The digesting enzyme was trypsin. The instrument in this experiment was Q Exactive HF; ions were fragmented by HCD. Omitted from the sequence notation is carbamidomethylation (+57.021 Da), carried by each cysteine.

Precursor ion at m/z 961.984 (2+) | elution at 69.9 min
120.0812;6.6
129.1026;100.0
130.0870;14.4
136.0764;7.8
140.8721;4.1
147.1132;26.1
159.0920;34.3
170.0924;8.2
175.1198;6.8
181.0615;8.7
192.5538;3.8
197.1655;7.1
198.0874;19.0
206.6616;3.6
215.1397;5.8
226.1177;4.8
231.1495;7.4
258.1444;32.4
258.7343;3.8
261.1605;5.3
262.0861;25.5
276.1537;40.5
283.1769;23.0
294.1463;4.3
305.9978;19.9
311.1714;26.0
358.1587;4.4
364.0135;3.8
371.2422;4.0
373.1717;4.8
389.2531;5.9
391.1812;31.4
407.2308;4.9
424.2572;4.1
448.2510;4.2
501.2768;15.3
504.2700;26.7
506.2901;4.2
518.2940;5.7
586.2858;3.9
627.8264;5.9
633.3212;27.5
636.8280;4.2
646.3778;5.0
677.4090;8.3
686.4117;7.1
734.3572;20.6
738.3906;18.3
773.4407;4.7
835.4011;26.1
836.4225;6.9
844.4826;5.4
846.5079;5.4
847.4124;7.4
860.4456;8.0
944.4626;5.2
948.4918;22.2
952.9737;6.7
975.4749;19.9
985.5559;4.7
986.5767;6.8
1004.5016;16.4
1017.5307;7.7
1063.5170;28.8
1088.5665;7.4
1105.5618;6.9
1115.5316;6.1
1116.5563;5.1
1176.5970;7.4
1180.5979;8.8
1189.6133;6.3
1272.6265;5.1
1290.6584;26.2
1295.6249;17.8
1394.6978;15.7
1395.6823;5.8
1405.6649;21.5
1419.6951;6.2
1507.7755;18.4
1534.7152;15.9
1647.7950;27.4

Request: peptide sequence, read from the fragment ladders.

Precursor m/z 961.984 at 2+ works out to 1921.953 Da neutral mass.

y-ion series, C-terminus onward, starting at 19.018 (water plus a proton):
y1 147.1132: +128.0954 = K
y2 276.1537: +129.0405 = E
y3 391.1812: +115.0275 = D
y4 504.2700: +113.0888 = L/I
y6 734.3572: +230.0872 = a gap consistent with E + T
y7 835.4011: +101.0439 = T
y8 948.4918: +113.0907 = L/I
y9 1063.5170: +115.0252 = D
y10 1176.5970: +113.0800 = L/I
y12 1405.6649: +229.0679 = a gap consistent with D + N
y13 1534.7152: +129.0503 = E
Intact peptide (MH+) less the final y ion: 388.25 = a gap of unknown composition

b ladder as read from the N-terminus, with a proton (1.007) as the base:
b ion 389.2531: +388.2458 = a gap of unknown composition
b ion 518.2940: +129.0409 = E
b ion 633.3212: +115.0272 = D
b ion 860.4456: +227.1244 = a gap consistent with A + R, or L/I + N, or Q + V
b ion 975.4749: +115.0293 = D
b ion 1088.5665: +113.0916 = L/I
b ion 1189.6133: +101.0468 = T
b ion 1290.6584: +101.0451 = T
b ion 1419.6951: +129.0367 = E
b ion 1647.7950: +228.0999 = a gap consistent with D + L/I, or E + V, or M + P, or N + N
MH+ less water exceeds the last b ion by 257.16, corresponding to a gap consistent with E + K, or R + T

Given the precursor mass, the b ion at 633.3212 and the y ion at 1176.5970 break bonds that are 114.05 apart: N

That gives <gap 388.2458>EDNLDLTTELDEK; these steps do not settle the rest. L stands for leucine or isoleucine, which have the same mass.

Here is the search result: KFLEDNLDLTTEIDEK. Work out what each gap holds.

388.2458: KFL, 388.247 by calculation
Total: 1921.952 Da calculated, 1921.953 Da from the precursor.

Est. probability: 0.99
Peak assignments: Imm-F = 120.0812, y_1-H2O = 129.1026, y_1-NH3 = 130.0870, y_1 = 147.1132, int. LT = 215.1397, y_2-H2O = 258.1444, int. FL = 261.1605, y_2 = 276.1537, int. LED = 358.1587, b_3-H2O = 371.2422, y_3-H2O = 373.1717, b_3 = 389.2531, y_3 = 391.1812, b_4-NH3 = 501.2768, y_4 = 504.2700, b_4 = 518.2940, b_5 = 633.3212, b_11-H2O(2+) = 636.8280, y_6 = 734.3572, y_7 = 835.4011, b_7 = 860.4456, y_8 = 948.4918, parent-H2O(2+) = 952.9737, b_8 = 975.4749, y_9 = 1063.5170, b_9 = 1088.5665, y_10 = 1176.5970, b_10 = 1189.6133, b_11-H2O = 1272.6265, b_11 = 1290.6584, y_12 = 1405.6649, b_12 = 1419.6951, y_13 = 1534.7152, b_14 = 1647.7950